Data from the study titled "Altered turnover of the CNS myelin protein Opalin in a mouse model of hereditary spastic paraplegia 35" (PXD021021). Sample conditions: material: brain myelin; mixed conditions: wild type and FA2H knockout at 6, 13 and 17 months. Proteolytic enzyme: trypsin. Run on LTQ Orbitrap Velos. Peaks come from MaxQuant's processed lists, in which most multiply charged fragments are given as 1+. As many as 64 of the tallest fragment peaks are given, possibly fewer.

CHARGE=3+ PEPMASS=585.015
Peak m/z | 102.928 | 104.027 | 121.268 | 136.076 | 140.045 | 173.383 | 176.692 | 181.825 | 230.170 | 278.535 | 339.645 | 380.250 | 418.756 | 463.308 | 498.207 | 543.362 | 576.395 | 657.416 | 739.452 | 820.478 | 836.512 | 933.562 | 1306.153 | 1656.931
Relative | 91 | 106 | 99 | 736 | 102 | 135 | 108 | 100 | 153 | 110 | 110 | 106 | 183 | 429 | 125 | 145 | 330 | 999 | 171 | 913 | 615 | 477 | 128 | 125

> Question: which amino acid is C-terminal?
It is lysine (K).

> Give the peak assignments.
{"136.076": "Y immonium", "230.170": "cleaved tag", "418.756": "y5++", "463.308": "y2", "543.362": "b3", "576.395": "y3", "657.416": "b4", "739.452": "y4", "820.478": "b5", "836.512": "y5", "933.562": "y6"}

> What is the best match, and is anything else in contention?
[TMT6plex]-ITVNYPPYISK[TMT6plex]
Reliability: 99%
Not ruled out: none

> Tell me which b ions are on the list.
b3, b4 and b5.

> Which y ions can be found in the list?
y2, y3, y4, y5 and y6.